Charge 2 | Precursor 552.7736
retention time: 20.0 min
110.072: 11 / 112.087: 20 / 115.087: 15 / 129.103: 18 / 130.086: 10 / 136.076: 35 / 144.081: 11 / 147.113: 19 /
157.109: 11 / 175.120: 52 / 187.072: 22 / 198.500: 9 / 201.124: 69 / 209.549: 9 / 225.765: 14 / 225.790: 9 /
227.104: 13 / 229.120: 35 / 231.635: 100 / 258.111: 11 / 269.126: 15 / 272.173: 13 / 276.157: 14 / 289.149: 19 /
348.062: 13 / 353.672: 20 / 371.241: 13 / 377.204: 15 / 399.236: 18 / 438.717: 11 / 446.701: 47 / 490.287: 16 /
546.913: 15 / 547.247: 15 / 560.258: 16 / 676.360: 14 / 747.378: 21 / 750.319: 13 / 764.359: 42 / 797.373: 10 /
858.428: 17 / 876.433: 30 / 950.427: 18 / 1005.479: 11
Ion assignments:
147.113	y_1
276.157	y_2
377.204	y_3
490.287	y_4
676.360	y_6
747.378	y_7
876.433	y_8
438.717	y_8 2+
1005.479	y_9
229.120	b_2
129.103	y_1-H2O
130.086	y_1-NH3
858.428	y_8-H2O
201.124	a_2
258.111	EAG internal
Top hit: VEEAGELTEK [99%]
Modifications: none | Formula: C46H77N11O20 | Calculated mass: 1103.5346 Da | Intensity explained: 33% | Bond coverage: 8 of 9 | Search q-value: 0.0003 | Neutral mass: 1103.533 Da | Order not shown by the fragments: G5-E6

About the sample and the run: Proteins were proteolysed with trypsin. Peptide fragmentation: HCD.